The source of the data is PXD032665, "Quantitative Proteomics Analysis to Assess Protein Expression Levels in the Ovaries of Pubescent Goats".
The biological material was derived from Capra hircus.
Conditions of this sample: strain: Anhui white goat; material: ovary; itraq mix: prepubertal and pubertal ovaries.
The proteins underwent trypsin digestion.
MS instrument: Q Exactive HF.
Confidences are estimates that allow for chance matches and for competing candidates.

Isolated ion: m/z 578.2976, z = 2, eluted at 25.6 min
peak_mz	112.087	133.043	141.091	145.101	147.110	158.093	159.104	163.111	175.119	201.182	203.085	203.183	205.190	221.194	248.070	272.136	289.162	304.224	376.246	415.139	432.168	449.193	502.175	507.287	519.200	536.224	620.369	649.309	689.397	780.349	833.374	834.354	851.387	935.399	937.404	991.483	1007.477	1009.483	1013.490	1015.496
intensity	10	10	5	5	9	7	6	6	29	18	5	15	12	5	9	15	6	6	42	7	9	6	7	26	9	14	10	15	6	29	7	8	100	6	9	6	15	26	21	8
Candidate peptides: {"(itraq8)-AMLSC(cam)NR": "99%"}
Chemical formula: C39[13C]7H82N15[15N]O14S2
Calculated monoisotopic mass: 1154.5843 Da
Mass error: -3.2 ppm
Explained intensity: 43%
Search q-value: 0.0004
Fragment assignments: 175.12 = y1; 289.16 = y2; 449.19 = y3; 536.22 = y4; 649.31 = y5; 780.35 = y6; 376.25 = b1; 507.29 = b2; 620.37 = b3; 158.09 = y1-NH3; 272.14 = y2-NH3; 432.17 = y3-NH3; 519.20 = y4-NH3; 689.40 = b4-H2O; 112.09 = R-NH3 immonium; 133.04 = C(cam) immonium